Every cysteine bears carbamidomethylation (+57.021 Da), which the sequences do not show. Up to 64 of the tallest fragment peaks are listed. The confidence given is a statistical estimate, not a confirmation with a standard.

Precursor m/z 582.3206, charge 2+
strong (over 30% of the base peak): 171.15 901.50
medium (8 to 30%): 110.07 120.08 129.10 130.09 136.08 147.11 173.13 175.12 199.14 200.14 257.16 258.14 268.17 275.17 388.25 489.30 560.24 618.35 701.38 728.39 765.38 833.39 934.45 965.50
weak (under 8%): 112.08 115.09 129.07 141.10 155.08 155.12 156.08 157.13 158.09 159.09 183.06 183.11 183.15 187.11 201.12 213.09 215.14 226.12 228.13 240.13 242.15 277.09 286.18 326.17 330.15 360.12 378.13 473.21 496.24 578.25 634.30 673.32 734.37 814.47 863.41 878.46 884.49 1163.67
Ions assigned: y(1) 147.11 | y(2) 275.17 | y(3) 388.25 | y(4) 489.30 | y(5) 618.35 | y(6) 765.38 | y(7) 878.46 | y(8) 965.50 | b(2) 199.14 | b(3) 286.18 | y(1)-H2O 129.10 | y(1)-NH3 130.09 | y(2)-H2O 257.16 | y(2)-NH3 258.14 | y(6)-CH4SO 701.38 | y(7)-CH4SO 814.47 | y(8)-CH4SO 901.50 | b(3)-H2O 268.17 | a(2) 171.15 | SL-CO internal 173.13 | SL-H2O internal 183.11 | VS internal 187.11 | SL internal 201.12 | TI internal 215.14 | IQ internal 242.15 | M[Oxidation]E internal 277.09 | M[Oxidation]ET-H2O internal 360.12 | M[Oxidation]ET internal 378.13
ID: VVSLM[Oxidation]ETIQK - 0.99
PTMs: oxidation on M5
Formula: C50H90N12O17S
Calculated monoisotopic mass: 1162.6268 Da
Error: -0.1 ppm
Species: Spodoptera frugiperda
Neutral mass: 1162.627 Da

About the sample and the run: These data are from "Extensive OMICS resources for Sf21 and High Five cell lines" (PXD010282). The study's record names Spodoptera frugiperda and Trichoplusia ni. Recorded for this sample: strain: Sf21; material: cells; extract: tryptic peptides, high pH reversed-phase prefractionated; method: MaxQuant Andromeda peak list, HCD FTMS. Digestion protease: trypsin. The software merged each recognised isotope cluster into one peak at charge 1.